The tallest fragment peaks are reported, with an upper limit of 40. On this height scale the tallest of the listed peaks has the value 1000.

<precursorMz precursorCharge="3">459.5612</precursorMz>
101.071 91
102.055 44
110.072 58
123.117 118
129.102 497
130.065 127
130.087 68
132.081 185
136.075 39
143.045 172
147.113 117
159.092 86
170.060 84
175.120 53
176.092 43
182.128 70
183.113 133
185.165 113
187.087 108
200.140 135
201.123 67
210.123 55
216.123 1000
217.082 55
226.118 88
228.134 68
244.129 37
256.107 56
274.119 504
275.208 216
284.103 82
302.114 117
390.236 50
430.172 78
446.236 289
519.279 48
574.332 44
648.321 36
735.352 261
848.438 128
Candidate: DWQVISEEDKK
Match confidence: 0.99
Mods: none; Theoretical neutral mass: 1375.6620 Da; Protein match: Uncharacterized protein YlbN (ylbN, O34445); Residues: 142-152; Precursor neutral mass: 1375.662 Da; Order taken from the database: D1-W2
Assignments: 101.07 (Imm-Q), 102.06 (Imm-E), 129.10 (y1-H2O), 130.09 (y1-NH3), 147.11 (y1), 159.09 (Imm-W), 274.12 (a2), 275.21 (y2), 284.10 (b2-H2O), 302.11 (b2), 390.24 (y3), 430.17 (b3), 519.28 (y4), 648.32 (y5), 735.35 (y6), 848.44 (y7)

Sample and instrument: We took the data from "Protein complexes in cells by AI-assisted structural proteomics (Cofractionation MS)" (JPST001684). The sample analysed here came from Bacillus subtilis subsp. subtilis str. 168. The sample: strain: 168. The sample was digested using trypsin. Instrument for these spectra: Q Exactive.